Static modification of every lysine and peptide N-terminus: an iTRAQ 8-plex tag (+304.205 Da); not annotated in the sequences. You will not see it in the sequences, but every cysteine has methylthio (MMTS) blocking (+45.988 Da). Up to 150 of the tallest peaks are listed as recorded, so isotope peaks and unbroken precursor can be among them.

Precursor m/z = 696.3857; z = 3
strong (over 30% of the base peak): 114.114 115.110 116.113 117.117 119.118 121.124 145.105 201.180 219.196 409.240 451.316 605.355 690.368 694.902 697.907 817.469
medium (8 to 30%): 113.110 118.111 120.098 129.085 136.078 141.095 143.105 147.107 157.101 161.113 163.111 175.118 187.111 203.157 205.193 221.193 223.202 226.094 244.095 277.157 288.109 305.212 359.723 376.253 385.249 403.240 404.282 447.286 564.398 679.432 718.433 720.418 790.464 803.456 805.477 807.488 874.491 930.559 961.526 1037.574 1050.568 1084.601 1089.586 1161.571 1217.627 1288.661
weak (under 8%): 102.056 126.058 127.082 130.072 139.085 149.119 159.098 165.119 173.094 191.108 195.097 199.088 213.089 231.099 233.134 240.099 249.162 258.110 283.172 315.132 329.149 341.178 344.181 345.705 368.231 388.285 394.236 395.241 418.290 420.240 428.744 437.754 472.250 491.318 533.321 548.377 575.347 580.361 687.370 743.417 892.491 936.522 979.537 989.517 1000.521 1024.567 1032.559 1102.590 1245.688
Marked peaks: y1 = 451.32, y2 = 564.40, y3 = 679.43, y4 = 807.49, y5 = 936.52, y6 = 1037.57, b1 = 404.28, b2 = 491.32, b3 = 605.36, b4 = 718.43, b5 = 805.48, b6 = 892.49, b7 = 979.54, b8 = 1050.57, y4-NH3 = 790.46, y4-H2O 2+ = 395.24, b6-H2O = 874.49, b7-H2O = 961.53, b8-H2O = 1032.56, prec-H2O 3+ = 690.37, imm E = 102.06, whole tag = 305.21, reporter ion = 113.11, reporter ion = 114.11, reporter ion = 115.11, reporter ion = 116.11, reporter ion = 117.12, reporter ion = 118.11, reporter ion = 119.12
Proposed sequence: VSNISSSATEQDLK - 0.99
Mods: only the fixed ones
Bonds covered: 13 of 13
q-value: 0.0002
Observed mass: 2086.135 Da

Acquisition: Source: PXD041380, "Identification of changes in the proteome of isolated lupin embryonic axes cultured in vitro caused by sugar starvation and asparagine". The study's record names Lupinus albus and Lupinus mutabilis. Sample details: material: embryonic axes; time: 96 h in vitro culture; medium: Heller medium. The proteins had been digested by trypsin. MS/MS acquired on Q Exactive.